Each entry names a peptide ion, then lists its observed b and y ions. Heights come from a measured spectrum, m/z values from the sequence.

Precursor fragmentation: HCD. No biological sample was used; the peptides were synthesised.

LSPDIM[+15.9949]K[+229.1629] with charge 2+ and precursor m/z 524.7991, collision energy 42
```text
1) 201.1234 247 (b2)
2) 298.1761 82 (b3)
3) 376.2757 999 (y1)
4) 413.2031 31 (b4)
5) 424.7411 391 (y5++)
6) 523.3112 628 (y2)
7) 636.3952 237 (y3)
8) 751.4221 258 (y4)
9) 848.4749 21 (y5)
```

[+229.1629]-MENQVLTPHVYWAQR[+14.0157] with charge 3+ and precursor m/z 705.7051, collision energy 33
```text
1) 189.1346 400 (y1)
2) 361.2107 170 (b1)
3) 388.2303 90 (y3)
4) 487.2538 450 (y7++)
5) 490.2533 100 (b2)
6) 535.7802 879 (y8++)
7) 574.3096 240 (y4)
8) 604.2962 240 (b3)
9) 640.3370 529 (b9++)
10) 689.8712 130 (b10++)
11) 732.3548 999 (b4)
12) 737.3729 869 (y5)
13) 771.4028 110 (b11++)
14) 831.4232 769 (b5)
15) 836.4413 579 (y6)
16) 944.5073 420 (b6)
17) 973.5002 310 (y7)
18) 1045.5549 579 (b7)
19) 1070.5530 899 (y8)
20) 1171.6007 250 (y9)
21) 1284.6848 90 (y10)
```

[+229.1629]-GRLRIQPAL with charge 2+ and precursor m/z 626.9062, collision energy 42
```text
1) 132.1019 129 (y1)
2) 203.1390 338 (y2)
3) 287.1917 113 (b1)
4) 300.1918 999 (y3)
5) 356.7426 451 (b4++)
6) 413.2846 403 (b5++)
7) 428.2504 64 (y4)
8) 443.2928 193 (b2)
9) 477.3139 419 (b6++)
10) 525.8403 258 (b7++)
11) 541.3344 81 (y5)
12) 556.3768 129 (b3)
13) 561.3589 354 (b8++)
14) 697.4355 193 (y6)
15) 712.4780 48 (b4)
16) 810.5196 242 (y7)
17) 825.5620 97 (b5)
```

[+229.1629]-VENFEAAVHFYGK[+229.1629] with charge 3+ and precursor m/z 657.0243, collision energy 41
```text
1) 329.2386 370 (b1)
2) 376.2757 450 (y1)
3) 433.2972 609 (y2)
4) 440.7476 100 (y5++)
5) 458.2812 220 (b2)
6) 572.3242 519 (b3)
7) 596.3605 999 (y3)
8) 613.8220 30 (b9++)
9) 719.3926 519 (b4)
10) 743.4290 879 (y4)
11) 848.4351 719 (b5)
12) 880.4879 200 (y5)
13) 919.4723 759 (b6)
14) 979.5563 30 (y6)
15) 990.5094 819 (b7)
16) 1050.5934 20 (y7)
17) 1089.5778 280 (b8)
```

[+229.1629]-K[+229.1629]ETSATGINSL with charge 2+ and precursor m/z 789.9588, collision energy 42
```text
1) 132.1019 60 (y1)
2) 219.1339 130 (y2)
3) 333.1768 20 (y3)
4) 488.2974 340 (b5++)
5) 538.8212 470 (b6++)
6) 567.3320 999 (b7++)
7) 587.4281 110 (b1)
8) 623.8740 110 (b8++)
9) 680.8954 110 (b9++)
10) 716.4707 80 (b2)
11) 817.5184 50 (b3)
12) 904.5504 90 (b4)
13) 975.5875 80 (b5)
14) 1076.6353 60 (b6)
15) 1133.6566 140 (b7)
16) 1246.7407 20 (b8)
```

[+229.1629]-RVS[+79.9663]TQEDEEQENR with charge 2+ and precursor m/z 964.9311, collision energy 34
```text
1) 175.1190 300 (y1)
2) 289.1619 659 (y2)
3) 386.2713 440 (b1)
4) 418.2045 80 (y3)
5) 485.3397 220 (b2)
6) 546.2631 390 (y4)
7) 675.3057 260 (y5)
8) 804.3483 999 (y6)
9) 877.8752 70 (b12++)
10) 881.4443 50 (b5)
11) 919.3752 290 (y7)
12) 1010.4869 100 (b6)
13) 1048.4177 70 (y8)
14) 1125.5139 200 (b7)
15) 1176.4763 70 (y9)
16) 1254.5565 40 (b8)
17) 1277.5240 190 (y10)
18) 1444.5223 40 (y11)
```

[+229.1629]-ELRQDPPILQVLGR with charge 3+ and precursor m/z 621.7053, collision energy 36
```text
1) 175.1190 10 (y1)
2) 314.7026 40 (b3++)
3) 359.2128 20 (b1)
4) 378.7319 20 (b4++)
5) 436.2454 999 (b5++)
6) 472.2969 10 (b2)
7) 496.8162 20 (y9++)
8) 572.3515 10 (y5)
9) 589.8402 10 (b8++)
10) 646.3822 10 (b9++)
11) 685.4355 20 (y6)
12) 710.4115 20 (b10++)
13) 871.4835 20 (b5)
14) 895.5724 20 (y8)
15) 992.6251 490 (y9)
```

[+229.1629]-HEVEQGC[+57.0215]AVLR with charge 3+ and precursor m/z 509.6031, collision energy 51
```text
1) 175.1190 709 (y1)
2) 184.1182 140 (b1++)
3) 248.6395 110 (b2++)
4) 288.2030 130 (y2)
5) 298.1737 40 (b3++)
6) 367.2291 999 (b1)
7) 387.2714 80 (y3)
8) 458.3085 140 (y4)
9) 496.2717 739 (b2)
10) 595.3401 110 (b3)
11) 618.3392 60 (y5)
12) 675.3607 140 (y6)
13) 724.3827 30 (b4)
14) 803.4193 30 (y7)
```

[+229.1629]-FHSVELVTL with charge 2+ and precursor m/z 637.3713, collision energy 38
```text
1) 132.1019 30 (y1)
2) 233.1496 160 (y2)
3) 350.7026 130 (b4++)
4) 377.2386 40 (b1)
5) 415.2239 999 (b5++)
6) 471.7660 210 (b6++)
7) 514.2975 100 (b2)
8) 601.3296 130 (b3)
9) 700.3979 80 (b4)
10) 829.4406 260 (b5)
11) 942.5247 100 (b6)
12) 1041.5930 20 (b7)
```